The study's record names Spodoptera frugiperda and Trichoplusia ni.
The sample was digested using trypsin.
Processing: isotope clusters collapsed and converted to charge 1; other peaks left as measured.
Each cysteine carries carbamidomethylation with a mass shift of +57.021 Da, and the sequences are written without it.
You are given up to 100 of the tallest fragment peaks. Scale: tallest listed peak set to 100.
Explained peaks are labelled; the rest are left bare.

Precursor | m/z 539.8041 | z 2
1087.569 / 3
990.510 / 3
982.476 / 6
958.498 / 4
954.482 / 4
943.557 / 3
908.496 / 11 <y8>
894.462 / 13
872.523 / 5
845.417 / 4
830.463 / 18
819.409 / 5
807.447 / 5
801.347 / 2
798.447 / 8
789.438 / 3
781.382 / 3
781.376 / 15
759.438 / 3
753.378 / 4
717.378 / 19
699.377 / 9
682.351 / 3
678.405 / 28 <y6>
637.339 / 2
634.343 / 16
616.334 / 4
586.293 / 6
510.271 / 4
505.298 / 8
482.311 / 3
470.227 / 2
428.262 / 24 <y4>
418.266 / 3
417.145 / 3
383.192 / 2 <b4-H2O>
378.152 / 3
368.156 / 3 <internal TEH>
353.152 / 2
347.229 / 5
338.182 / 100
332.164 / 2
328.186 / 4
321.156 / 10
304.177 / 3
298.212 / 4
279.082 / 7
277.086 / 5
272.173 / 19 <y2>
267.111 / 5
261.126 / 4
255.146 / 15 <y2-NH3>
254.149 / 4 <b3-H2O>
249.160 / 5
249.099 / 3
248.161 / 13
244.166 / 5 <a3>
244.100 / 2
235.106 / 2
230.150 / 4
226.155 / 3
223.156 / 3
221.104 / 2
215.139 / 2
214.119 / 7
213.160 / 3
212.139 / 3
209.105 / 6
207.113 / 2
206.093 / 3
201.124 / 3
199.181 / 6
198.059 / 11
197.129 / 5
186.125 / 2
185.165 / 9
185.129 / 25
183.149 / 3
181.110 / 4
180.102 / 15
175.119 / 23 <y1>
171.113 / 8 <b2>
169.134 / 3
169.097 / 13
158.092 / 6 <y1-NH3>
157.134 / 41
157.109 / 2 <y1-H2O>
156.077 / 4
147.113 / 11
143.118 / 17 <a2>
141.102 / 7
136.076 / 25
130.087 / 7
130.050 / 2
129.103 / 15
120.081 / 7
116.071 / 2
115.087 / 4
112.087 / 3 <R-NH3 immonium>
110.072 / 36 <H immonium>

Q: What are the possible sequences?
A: GLTEHLGVPR
Probability: 99%